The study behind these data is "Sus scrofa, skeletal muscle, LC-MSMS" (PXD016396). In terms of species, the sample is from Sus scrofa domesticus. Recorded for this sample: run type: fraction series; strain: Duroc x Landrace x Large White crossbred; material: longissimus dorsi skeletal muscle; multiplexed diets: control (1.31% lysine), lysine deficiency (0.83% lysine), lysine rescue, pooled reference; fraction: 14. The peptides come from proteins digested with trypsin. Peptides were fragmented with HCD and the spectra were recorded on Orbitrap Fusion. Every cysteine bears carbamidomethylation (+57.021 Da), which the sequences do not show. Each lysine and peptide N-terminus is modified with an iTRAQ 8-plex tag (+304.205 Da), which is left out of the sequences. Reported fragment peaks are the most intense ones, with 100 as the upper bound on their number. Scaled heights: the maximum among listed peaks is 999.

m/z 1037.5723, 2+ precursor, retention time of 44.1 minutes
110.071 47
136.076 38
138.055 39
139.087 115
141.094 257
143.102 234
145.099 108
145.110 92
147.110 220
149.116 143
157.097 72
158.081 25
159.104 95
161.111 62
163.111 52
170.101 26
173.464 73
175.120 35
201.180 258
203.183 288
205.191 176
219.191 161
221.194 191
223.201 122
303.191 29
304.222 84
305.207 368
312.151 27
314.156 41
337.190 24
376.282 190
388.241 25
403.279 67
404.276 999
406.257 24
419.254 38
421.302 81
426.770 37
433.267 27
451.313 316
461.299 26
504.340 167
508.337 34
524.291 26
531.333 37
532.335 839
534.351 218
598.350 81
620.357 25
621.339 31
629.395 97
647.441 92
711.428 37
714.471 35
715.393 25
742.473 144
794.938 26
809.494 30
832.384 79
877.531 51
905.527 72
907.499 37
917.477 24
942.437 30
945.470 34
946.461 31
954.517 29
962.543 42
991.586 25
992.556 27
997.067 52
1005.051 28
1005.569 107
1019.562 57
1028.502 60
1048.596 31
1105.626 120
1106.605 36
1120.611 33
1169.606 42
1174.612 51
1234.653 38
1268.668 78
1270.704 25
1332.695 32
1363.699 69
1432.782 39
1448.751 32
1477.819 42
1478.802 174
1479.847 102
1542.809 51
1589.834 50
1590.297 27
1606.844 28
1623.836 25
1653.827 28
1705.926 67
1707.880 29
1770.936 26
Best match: VQPIYGGTNEIM[Oxidation]K
Confidence: 99%
Mods: oxidation on M12 | Formula: C78[13C]14H152N22[15N]2O27S | Calculated mass: 2073.1390 Da | Intensity explained: 48% | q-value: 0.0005 | Protein match: Long-chain specific acyl-CoA dehydrogenase, mitochondrial (ACADL, P79274) | Protein's organism: Sus scrofa | Precursor neutral mass: 2073.130 Da | Residues whose order the peaks leave open: none
Annotation: 404.276 b1, 532.335 b2, 305.207 intact tag, 451.313 y1, 534.351 y2-64, 376.282 a1, 1478.802 y11-64, 504.340 a2, 742.473 b4, 1005.569 parent-64^2, 629.395 b3, 598.350 y2, 1268.668 y9-64, 905.527 b5, 1363.699 b10, 1019.562 b7, 1542.809 y11, 877.531 a5, 962.543 b6, 1169.606 y8, 1234.653 b9, 136.076 immonium Y, 711.428 y3, 714.471 a4, 1120.611 b8, 1332.695 y9, 954.517 y5, 1653.827 y12-17, 1623.836 b12